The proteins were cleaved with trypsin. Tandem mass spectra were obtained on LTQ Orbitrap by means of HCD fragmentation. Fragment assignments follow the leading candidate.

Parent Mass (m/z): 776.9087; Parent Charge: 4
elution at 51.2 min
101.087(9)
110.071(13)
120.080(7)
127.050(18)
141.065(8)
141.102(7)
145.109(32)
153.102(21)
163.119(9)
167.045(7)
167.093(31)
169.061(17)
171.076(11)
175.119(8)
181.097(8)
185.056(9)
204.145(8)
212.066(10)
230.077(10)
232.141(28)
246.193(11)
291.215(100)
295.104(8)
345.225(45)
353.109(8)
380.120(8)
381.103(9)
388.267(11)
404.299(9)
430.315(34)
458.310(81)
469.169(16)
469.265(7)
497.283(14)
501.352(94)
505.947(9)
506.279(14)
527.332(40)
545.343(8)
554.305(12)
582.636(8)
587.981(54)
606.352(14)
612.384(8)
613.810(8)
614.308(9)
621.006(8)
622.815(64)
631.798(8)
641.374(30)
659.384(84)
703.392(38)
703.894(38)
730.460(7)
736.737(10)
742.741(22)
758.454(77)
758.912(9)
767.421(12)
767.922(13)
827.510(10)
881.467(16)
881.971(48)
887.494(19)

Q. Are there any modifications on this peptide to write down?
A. Yes, this peptide has an iTRAQ 4-plex tag on the N-terminus, carbamidomethylation on H16 and an iTRAQ 4-plex tag on K25.

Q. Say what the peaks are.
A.
- y1, 291.215
- y2, 404.299
- y3, 501.352
- y5, 730.460
- y6, 827.510
- y9²⁺, 606.352
- y10²⁺, 703.392
- y10³⁺, 469.265
- y11²⁺, 767.421
- y13²⁺, 881.467
- y13³⁺, 587.981
- y14³⁺, 621.006
- b1, 232.141
- b2, 345.225
- b3, 458.310
- b4, 545.343
- b5, 659.384
- b6, 758.454
- b7, 887.494
- y4-NH3, 612.384
- y11-NH3²⁺, 758.912
- b4-H2O, 527.332
- b5-H2O, 641.374
- a1, 204.145
- a3, 430.315
- int. DN, 230.077
- imm. H, 110.071
- whole tag, 145.109
- y10²⁺ 13C, 703.894
- y11²⁺ 13C, 767.922

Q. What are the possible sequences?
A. [+144.1021]-SLLSNVEGDNAVPMQH[+57.0215]NNRPTQPLK[+144.1021] [90%]

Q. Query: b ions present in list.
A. b1, b2, b3, b4, b5, b6 and b7.